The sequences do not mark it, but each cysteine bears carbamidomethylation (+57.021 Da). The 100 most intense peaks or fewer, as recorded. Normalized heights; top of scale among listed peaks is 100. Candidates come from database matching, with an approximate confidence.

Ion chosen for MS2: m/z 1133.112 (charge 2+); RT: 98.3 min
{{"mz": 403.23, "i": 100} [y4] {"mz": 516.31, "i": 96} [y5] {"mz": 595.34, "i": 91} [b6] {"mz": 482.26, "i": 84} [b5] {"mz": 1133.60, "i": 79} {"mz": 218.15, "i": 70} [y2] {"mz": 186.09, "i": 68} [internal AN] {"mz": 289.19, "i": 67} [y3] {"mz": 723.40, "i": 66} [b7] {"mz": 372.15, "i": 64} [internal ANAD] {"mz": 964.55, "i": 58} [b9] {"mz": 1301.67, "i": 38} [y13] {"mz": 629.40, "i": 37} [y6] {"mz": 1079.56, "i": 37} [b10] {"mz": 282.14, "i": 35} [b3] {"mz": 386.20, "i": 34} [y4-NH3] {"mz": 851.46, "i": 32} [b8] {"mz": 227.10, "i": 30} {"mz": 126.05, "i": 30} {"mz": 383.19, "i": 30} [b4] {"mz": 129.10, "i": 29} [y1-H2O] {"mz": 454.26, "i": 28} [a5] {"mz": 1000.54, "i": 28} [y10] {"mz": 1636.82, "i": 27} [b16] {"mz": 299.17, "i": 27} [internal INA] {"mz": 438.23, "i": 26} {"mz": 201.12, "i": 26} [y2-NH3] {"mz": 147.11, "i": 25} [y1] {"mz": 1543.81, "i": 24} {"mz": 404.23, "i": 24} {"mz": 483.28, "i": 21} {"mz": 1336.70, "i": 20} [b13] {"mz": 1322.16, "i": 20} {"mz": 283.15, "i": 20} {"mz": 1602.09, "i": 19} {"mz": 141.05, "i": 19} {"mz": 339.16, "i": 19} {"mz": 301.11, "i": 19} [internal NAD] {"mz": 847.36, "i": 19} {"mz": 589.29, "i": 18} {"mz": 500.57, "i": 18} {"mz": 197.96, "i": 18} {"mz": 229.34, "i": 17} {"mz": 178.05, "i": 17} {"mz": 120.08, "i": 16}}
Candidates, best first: {"PPSTVLQQIDSVANADIINAAK": "99%"}
Modifications: none | Backbone bonds with an ion: 16 of 21 | From protein: Cytochrome b-c1 complex subunit 2, mitochondrial (UQCRC2, P22695) | Residues: 408-429 | Observed mass: 2264.209 Da

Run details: The sample under study is from Homo sapiens. Which fragmentation method? HCD.